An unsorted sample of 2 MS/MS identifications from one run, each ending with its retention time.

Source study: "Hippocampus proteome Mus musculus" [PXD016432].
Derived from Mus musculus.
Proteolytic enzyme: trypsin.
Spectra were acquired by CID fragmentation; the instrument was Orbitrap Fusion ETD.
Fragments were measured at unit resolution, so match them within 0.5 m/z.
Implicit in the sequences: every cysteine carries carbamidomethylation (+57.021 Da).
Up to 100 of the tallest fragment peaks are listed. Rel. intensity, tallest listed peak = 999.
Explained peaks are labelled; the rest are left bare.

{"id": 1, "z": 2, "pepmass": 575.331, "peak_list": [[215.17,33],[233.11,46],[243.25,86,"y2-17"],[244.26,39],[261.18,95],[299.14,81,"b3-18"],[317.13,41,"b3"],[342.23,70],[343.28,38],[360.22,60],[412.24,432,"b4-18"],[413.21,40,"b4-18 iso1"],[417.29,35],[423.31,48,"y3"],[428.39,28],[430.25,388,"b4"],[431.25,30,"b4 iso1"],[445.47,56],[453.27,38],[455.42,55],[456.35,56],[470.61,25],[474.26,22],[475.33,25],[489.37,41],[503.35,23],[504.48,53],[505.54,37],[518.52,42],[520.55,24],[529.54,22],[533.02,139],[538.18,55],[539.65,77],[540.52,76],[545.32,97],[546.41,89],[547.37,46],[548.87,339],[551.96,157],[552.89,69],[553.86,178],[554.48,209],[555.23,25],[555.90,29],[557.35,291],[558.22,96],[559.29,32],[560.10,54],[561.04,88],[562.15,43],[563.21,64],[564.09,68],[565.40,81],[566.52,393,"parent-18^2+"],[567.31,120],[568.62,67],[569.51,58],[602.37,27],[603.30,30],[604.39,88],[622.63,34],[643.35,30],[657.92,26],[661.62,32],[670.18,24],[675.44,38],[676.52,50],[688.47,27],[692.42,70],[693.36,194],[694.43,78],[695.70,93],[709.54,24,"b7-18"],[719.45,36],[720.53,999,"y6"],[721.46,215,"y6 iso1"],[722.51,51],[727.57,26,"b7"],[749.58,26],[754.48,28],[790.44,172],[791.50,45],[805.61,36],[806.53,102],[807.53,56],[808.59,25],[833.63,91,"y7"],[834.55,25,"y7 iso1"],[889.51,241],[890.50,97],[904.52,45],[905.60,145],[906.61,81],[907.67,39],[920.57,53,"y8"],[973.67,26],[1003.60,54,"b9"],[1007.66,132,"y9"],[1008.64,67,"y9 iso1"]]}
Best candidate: (+43.01)-VSSLPTVYLK
Confidence in the match: fairly high
tR = 57.1 min

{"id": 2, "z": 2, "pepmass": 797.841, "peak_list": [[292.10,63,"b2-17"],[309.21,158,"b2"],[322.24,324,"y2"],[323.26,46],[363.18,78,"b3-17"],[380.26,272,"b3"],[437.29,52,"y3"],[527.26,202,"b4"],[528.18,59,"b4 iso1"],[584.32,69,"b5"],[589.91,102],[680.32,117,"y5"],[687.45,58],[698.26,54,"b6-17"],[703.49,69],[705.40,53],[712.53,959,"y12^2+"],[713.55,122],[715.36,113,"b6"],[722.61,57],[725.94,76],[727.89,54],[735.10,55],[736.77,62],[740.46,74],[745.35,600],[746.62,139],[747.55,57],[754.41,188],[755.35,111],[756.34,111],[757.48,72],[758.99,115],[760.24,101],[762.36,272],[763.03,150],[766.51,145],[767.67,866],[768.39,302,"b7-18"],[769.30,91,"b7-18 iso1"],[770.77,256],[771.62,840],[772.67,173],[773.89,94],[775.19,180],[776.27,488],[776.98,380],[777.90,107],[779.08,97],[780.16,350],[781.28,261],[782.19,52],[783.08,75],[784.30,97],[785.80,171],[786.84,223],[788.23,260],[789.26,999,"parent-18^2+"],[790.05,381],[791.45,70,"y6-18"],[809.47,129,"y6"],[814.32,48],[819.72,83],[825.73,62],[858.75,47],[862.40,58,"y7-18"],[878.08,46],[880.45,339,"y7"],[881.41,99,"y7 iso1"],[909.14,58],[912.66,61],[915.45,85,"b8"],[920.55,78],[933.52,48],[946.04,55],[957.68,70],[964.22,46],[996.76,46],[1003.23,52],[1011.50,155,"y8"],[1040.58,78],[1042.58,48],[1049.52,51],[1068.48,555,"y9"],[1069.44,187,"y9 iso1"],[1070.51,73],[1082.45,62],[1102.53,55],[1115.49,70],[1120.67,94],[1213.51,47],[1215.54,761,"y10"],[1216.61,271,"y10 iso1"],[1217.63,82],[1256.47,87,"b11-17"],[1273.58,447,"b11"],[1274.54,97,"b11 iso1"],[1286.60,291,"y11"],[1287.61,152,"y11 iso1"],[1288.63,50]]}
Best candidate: (+43.01)-QHAFGMAENEDFR
Confidence in the match: fairly high
tR = 41.0 min